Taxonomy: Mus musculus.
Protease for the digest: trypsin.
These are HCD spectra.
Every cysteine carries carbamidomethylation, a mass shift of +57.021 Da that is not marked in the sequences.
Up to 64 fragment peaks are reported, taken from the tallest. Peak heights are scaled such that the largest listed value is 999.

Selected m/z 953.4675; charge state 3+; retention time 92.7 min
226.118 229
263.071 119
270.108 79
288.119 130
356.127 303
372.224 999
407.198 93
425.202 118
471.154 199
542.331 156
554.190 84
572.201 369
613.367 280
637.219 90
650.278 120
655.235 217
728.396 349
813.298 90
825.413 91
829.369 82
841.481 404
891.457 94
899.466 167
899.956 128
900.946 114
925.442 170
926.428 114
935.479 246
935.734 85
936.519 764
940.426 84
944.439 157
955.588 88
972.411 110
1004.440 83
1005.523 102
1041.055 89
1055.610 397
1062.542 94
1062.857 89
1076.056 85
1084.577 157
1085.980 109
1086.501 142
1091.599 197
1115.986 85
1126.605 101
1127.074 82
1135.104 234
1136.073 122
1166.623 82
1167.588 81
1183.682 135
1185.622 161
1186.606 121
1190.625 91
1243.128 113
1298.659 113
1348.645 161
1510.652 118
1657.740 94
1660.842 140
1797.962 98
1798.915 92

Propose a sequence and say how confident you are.
EPM[+15.9949]DTTSAVIHSENFQTLLDAGLPQK
Probability: 95%

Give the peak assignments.
372.224 [y3 +PQK]; 542.331 [y5 +GL]; 613.367 [y6 +A]; 728.396 [y7 +D]; 841.481 [y8 +L]; 1055.610 [y10 +TL]; 1183.682 [y11 +Q]; 1660.842 [y15]; 899.466 [y16^2+ +H]; 1005.523 [y18^2+ +VI]; 1041.055 [y19^2+ +A]; 1084.577 [y20^2+ +S]; 1135.104 [y21^2+ +T]; 1185.622 [y22^2+ +T]; 1243.128 [y23^2+ +D]; 1076.056 [y20-NH3^2+]; 356.127 [b3-H2O]; 471.154 [b4-H2O]; 572.201 [b5-H2O]; 1510.652 [b14-H2O]; 1657.740 [b15-H2O]; 829.369 [b15-H2O^2+]; 226.118 [int PQ]; 263.071 [int M[+15.9949]D]

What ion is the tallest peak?
Identity of m/z 372.224: y3 - the last 3 residues (PQK), charge 1+.

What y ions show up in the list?
y3, y5, y6, y7, y8, y10, y11, y15, y16, y18, y19, y20, y21, y22 and y23.

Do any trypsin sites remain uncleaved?
No, none.